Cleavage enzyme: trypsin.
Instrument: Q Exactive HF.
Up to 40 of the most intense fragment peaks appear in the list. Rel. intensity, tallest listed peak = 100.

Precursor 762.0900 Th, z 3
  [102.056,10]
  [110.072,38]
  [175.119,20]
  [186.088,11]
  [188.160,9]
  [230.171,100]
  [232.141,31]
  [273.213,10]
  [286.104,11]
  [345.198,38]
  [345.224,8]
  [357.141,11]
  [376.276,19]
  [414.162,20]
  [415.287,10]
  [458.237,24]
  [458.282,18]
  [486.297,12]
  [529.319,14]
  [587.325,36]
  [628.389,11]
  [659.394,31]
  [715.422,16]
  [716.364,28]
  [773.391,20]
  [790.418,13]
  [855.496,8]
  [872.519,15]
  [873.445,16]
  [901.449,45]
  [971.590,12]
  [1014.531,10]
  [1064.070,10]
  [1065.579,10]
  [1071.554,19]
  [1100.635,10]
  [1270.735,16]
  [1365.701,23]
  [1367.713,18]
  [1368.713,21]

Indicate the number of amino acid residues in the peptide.
It has 17 residues.

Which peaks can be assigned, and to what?
175.119 = y1 +R; 232.141 = y2 +G; 458.237 = y4 +PE; 872.519 = y6 +GK[+229.1629]; 971.590 = y7 +V; 486.297 = y7^2+; 1100.635 = y8 +E; 1270.735 = y10 +GL; 345.198 = b1 +[+229.1629]-D; 458.282 = b2 +L; 587.325 = b3 +E; 716.364 = b4 +E; 773.391 = b5 +G; 901.449 = b6 +Q; 1014.531 = b7 +L; 1071.554 = b8 +G; 855.496 = y6-NH3; 186.088 = GQ internal; 415.287 = GK[+229.1629] internal; 102.056 = immonium E; 230.171 = tag ion

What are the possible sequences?
* [+229.1629]-DLEEGQLGLEVGK[+229.1629]PEGR, 0.99